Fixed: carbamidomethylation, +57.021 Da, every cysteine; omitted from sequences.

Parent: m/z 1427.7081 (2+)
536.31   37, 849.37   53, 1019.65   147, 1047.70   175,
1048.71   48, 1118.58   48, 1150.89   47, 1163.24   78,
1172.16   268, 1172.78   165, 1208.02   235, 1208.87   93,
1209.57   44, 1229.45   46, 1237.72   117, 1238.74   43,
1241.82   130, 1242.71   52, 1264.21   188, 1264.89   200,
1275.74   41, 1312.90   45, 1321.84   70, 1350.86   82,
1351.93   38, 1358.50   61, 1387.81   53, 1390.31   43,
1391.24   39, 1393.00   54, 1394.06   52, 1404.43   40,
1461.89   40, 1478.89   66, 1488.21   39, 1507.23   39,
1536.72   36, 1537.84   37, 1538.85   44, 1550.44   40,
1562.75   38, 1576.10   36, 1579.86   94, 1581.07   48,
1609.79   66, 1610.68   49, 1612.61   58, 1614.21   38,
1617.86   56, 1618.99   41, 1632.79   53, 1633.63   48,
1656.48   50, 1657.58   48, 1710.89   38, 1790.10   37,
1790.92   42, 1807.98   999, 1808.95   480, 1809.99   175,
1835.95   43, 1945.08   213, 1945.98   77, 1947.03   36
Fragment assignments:
* 1019.65 = y10
* 1237.72 = y12
* 1350.86 = y13
* 1478.89 = y14
* 1579.86 = y15
* 1710.89 = y16
* 1807.98 = y17
* 1945.08 = y18
* 1172.16 = y22++
* 1264.21 = y24++
* 1321.84 = y25++
* 1047.70 = b10
* 1275.74 = b12
* 1617.86 = b15
* 1835.95 = b17
* 1461.89 = y14-NH3
* 1790.10 = y17-H2O
* 1048.71 = b10 isotope
* 1238.74 = y12 isotope
* 1351.93 = y13 isotope
* 1618.99 = b15 isotope
* 1808.95 = y17 isotope
* 1945.98 = y18 isotope
Sequence: VLDALPTEAHPMTQLSMGIMALQSGSR (high, 99%)
Modified residues: none
Molecular formula: C121H204N34O39S3
Source protein: Citrate synthase (CHLRE_12g514750v5, A8JHC9)
Protein positions: 158-184
Taxon: Chlamydomonas reinhardtii
Neutral mass: 2853.402 Da
Residues the ladder does not order: V1-L2, A4-L5, P6-A9, S16-M17, G18-R27

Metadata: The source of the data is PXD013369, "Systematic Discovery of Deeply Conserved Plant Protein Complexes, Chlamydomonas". Derived from Chlamydomonas reinhardtii. Native lysis (liquid N2 grinding, freeze-thaw, NP40 buffer, sonication) or CelLytic PN nuclear extraction; SEC (BioSep-SEC-s4000) or mixed-bed ion exchange (PolyWAX-PolyWAX-PolyCAT); trypsin digestion (SP3 or in solution); C18 desalting; 75 min topspeed CID LC-MS/MS on Orbitrap Fusion or Fusion Lumos. Recorded for this sample: run type: fraction series; strain: UTEX 2337 (cell wall-less); material: whole cells; extract: nuclear extract (CelLytic PN kit); method: size exclusion fractionation (BioSep-SEC-s4000), Orbitrap Fusion; fraction: 34. Digestion enzyme: trypsin. Expect fragment mass errors of up to 0.5 m/z.